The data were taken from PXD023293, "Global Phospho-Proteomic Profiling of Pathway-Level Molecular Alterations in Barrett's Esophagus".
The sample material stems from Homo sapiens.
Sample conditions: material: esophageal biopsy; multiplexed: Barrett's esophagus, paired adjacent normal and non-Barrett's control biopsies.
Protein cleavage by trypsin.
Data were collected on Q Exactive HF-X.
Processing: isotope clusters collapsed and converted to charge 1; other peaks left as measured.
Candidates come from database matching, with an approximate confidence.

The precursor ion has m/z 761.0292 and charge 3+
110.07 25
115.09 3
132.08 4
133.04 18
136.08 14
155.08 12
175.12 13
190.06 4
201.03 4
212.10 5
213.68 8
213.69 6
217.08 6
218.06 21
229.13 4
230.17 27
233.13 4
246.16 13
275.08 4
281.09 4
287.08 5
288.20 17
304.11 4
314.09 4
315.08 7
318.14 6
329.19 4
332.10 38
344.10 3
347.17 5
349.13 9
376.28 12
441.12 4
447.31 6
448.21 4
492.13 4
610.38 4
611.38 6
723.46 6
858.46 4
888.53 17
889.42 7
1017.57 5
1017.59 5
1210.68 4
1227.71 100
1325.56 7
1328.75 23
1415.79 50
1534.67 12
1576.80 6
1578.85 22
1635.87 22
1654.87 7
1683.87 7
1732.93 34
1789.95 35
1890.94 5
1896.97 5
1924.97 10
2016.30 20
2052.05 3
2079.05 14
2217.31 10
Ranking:
  C(cam)GNC(cam)GPGYSTPLEAMK(tmt)GPR - near certain
Modified residues: carbamidomethylation on C1, carbamidomethylation on C4 and a TMT 6/10/11-plex tag on K16
Calculated monoisotopic mass: 2280.0652 Da
Error: +0.2 ppm
Intensity explained: 64%
Cleavages seen: 13 of 18
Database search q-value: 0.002
Protein's organism: Homo sapiens
Measured neutral mass: 2280.066 Da
Stretches of unproven order: C1-G2, P11-L12, A14-K16, G17-P18
Fragment matches: 133.04 = a1+ | 136.08 = immonium Y | 155.08 = int GP | 175.12 = y1+ | 190.06 = a2+ | 212.10 = int GPG | 218.06 = b2+ | 230.17 = tag ion | 275.08 = int NC(cam) | 304.11 = a3+ | 314.09 = b3-H2O+ | 315.08 = b3-NH3+ | 318.14 = int PGY | 329.19 = y3+ | 332.10 = b3+ | 492.13 = b4+ | 858.46 = y14-NH3++ | 888.53 = y6+ | 1017.57 = y7+ | 1210.68 = y9-NH3+ | 1227.71 = y9+ | 1328.75 = y10+ | 1415.79 = y11+ | 1578.85 = y12+ | 1635.87 = y13+ | 1732.93 = y14+ | 1789.95 = y15+